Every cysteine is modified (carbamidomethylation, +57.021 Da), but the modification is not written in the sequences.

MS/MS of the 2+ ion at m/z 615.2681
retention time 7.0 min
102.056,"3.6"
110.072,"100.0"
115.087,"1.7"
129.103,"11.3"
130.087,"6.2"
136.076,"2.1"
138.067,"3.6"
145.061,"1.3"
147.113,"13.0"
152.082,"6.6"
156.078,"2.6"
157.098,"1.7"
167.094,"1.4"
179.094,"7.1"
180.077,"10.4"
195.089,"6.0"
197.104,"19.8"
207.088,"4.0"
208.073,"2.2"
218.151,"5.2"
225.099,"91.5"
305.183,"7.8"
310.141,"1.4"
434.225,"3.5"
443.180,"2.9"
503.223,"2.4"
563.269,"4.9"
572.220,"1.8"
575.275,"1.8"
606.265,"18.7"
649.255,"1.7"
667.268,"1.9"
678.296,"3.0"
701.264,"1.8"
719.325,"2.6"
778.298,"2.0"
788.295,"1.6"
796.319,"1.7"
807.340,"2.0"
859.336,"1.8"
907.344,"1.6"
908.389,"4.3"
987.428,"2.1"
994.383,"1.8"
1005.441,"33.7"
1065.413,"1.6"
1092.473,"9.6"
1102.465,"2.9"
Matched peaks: y(1) +K 147.113; y(2) +A 218.151; y(3) +S 305.183; y(4) +E 434.225; y(5) +E 563.269; y(6) +D 678.296; y(7) +E 807.340; y(8) +T 908.389; y(9) +P 1005.441; y(9)^2 503.223; y(10) +S 1092.473; b(2) +HS 225.099; b(6) 667.268; b(7) +E 796.319; y(1)-H2O 129.103; y(1)-NH3 130.087; y(9)-H2O 987.428; b(2)-H2O 207.088; b(6)-H2O 649.255; b(7)-H2O 778.298; b(8)-H2O 907.344; b(9)-H2O 994.383; b(10)-H2O 1065.413; a(2) 197.104; parent-H2O^2 606.265; internal PTED 443.180; internal PTEDE 572.220; internal PTEDEE 701.264; immonium E 102.056; immonium H 110.072
Likeliest peptide: HSPTEDEESAK (secure)
Monoisotopic mass: 1228.5208 Da; Precursor error: +0.7 ppm; Share of listed intensity explained: 86%; Bond coverage: 10 of 10; Source protein: Microtubule-associated protein 1B (MAP1B, P46821); Protein positions: 969-979; Taxon: Homo sapiens; Neutral mass: 1228.522 Da; Order not fixed by the main ion series: none

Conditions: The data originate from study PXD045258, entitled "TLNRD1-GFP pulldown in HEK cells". The sample analysed here came from Homo sapiens. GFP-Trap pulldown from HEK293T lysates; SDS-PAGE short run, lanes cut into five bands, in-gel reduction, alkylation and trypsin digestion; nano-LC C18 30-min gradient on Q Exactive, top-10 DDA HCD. Experimental condition: strain: HEK293T; material: cell lysate; genotype: transient expression of GFP; treatment: GFP bait (control); medium: DMEM with 10% fetal bovine serum; extract: GFP-Trap pulldown. The peptides result from digestion with trypsin. These are HCD spectra acquired on Orbitrap Fusion Lumos.